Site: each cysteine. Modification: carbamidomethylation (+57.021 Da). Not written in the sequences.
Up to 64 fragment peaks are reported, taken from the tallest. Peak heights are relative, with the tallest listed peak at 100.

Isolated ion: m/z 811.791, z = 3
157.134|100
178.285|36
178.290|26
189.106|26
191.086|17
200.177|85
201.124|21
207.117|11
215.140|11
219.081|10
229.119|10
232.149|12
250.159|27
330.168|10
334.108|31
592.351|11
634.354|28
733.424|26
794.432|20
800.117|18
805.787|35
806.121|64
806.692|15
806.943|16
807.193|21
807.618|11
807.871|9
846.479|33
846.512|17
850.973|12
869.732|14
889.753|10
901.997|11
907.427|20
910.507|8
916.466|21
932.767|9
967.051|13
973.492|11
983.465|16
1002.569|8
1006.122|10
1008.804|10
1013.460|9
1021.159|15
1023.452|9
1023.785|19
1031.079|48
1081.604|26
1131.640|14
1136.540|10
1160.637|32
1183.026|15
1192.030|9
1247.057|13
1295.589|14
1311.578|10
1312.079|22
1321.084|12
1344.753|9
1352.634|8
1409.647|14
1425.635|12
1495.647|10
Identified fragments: no ion series assigned
Top hit: no peptide assigned
Observed mass: 2432.351 Da

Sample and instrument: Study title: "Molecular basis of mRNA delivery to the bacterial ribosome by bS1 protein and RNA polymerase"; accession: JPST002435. In terms of species, the sample is from Escherichia coli. Experimental condition: fraction: peptide SEC fraction 7. The peptides result from digestion with trypsin. The peptide ions were fragmented by HCD; the mass spectrometer was Orbitrap Fusion Lumos.